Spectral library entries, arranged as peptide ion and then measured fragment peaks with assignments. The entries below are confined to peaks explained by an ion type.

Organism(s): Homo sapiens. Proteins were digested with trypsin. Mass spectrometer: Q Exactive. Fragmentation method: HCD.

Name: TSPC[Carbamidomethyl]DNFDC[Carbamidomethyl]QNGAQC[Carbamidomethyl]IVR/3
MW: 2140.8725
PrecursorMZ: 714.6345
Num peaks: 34
133.043 30 Imm-C(cam)
161.092 29 a(2)
172.072 5 int. NG
175.119 58 y(1)
189.087 24 b(2)
230.096 6 int. PC[Carbamidomethyl]-CO
258.091 23 int. PC[Carbamidomethyl]
274.158 4 y(4) 2+
274.187 36 y(2)
276.064 11 int. C[Carbamidomethyl]D
289.096 18 int. C[Carbamidomethyl]Q
338.185 4 y(5) 2+
373.118 34 int. PC[Carbamidomethyl]D
387.271 20 y(3)
487.160 21 int. PC[Carbamidomethyl]DN
547.302 57 y(4)
551.190 4 int. FDC[Carbamidomethyl]Q
561.200 5 b(5)
594.768 5 y(10)-NH3 2+
634.231 19 int. PC[Carbamidomethyl]DNF
657.235 4 b(6)-H2O
658.337 15 y(5)-NH3
675.248 9 b(6)
675.359 79 y(5)
746.400 27 y(6)
749.257 54 int. PC[Carbamidomethyl]DNFD
803.419 100 y(7)
900.441 29 y(8)-NH3
917.463 67 y(8)
977.398 6 y(16) 2+
1028.496 15 y(9)-NH3
1045.520 17 y(9)
1188.533 5 y(10)-NH3
1205.552 4 y(10)
How sure: 0.99